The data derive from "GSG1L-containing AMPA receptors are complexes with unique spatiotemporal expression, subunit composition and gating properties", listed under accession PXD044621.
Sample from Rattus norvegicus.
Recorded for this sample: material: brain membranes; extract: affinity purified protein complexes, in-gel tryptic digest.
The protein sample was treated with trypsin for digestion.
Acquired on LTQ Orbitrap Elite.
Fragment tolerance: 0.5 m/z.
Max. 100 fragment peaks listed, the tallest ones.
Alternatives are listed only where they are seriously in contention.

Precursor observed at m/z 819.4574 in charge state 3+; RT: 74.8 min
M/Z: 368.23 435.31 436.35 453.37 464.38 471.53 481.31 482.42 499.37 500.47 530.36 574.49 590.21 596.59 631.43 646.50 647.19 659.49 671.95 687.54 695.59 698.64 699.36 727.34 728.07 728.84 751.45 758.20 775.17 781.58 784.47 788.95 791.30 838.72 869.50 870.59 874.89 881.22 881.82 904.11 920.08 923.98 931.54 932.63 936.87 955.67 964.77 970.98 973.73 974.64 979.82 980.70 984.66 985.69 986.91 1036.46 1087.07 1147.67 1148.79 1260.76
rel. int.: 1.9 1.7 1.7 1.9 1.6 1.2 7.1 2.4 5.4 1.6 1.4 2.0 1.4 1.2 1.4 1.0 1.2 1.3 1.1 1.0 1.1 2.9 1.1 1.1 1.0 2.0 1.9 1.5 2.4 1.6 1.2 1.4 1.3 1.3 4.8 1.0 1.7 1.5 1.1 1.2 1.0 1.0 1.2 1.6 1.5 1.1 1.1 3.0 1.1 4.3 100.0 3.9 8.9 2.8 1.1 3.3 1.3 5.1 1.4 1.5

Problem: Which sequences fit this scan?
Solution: GLNTIPLFVQLLYS[Formyl]PIENIQR
Probability correct: 0.90
Alternatives: none found

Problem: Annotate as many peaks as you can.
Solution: b(5)-H2O = 481.31 | b(5) = 499.37 | b(5) 13C = 500.47 | y(7) = 869.50 | y(7) 13C = 870.59 | y(16)²⁺ = 979.82 | y(8) = 984.66 | y(8) 13C = 985.69 | y(17)²⁺ = 1036.46 | y(9) = 1147.67 | y(9) 13C = 1148.79

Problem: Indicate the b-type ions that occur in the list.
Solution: b5.

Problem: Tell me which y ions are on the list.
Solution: y7, y8, y9, y16 and y17.

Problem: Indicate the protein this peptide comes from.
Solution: Catenin beta-1 (Ctnnb1, Q9WU82), residues 592 to 612.

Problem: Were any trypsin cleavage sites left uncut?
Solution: It has none.